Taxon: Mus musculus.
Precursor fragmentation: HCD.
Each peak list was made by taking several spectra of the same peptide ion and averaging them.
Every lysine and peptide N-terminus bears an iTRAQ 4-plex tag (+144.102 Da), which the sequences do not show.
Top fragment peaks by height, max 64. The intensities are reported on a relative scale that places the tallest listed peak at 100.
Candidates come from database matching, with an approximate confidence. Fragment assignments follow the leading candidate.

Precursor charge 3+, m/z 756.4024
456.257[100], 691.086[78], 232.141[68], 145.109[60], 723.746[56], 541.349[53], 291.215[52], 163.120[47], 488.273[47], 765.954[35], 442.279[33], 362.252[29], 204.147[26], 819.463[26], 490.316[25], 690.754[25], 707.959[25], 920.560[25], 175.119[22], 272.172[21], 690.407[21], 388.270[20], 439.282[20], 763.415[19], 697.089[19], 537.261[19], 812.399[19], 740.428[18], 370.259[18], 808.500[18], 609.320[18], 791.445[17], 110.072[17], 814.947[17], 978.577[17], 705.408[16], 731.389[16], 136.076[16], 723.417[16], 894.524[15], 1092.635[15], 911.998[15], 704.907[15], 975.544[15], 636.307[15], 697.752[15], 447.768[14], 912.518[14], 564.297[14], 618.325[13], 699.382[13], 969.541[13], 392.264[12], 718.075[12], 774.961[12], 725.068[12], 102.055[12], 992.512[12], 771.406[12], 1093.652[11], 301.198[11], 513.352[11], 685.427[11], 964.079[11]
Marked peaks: 175.12 is y1 +R | 456.26 is y4 +PPS | 992.51 is y7 +PKS[+79.9663] | 609.32 is y13+++ | 232.14 is b1 +S | 442.28 is b3 +PL | 541.35 is b4 +V | 894.52 is y7-H3PO4 | 447.77 is y7-H3PO4++ | 1092.64 is y9-H3PO4 | 814.95 is y12-H3PO4++ | 969.54 is y15-H3PO4++ | 490.32 is b7-H3PO4++ | 204.15 is a1 | 301.20 is a2 | 513.35 is a4 | 723.75 is prec-H3PO4+++ | 537.26 is internal-PKS[+79.9663] | 145.11 is intact tag | 1093.65 is y9-H3PO4 13C
Peptide candidates:
#1 SPLVPKS[+79.9663]PTPKS[+79.9663]PPSR (85%)
#2 none of these (15%)
Modified residues: phosphorylation on S7 and phosphorylation on S12; Calculated mass: 2266.1853 Da; Explained intensity: 40%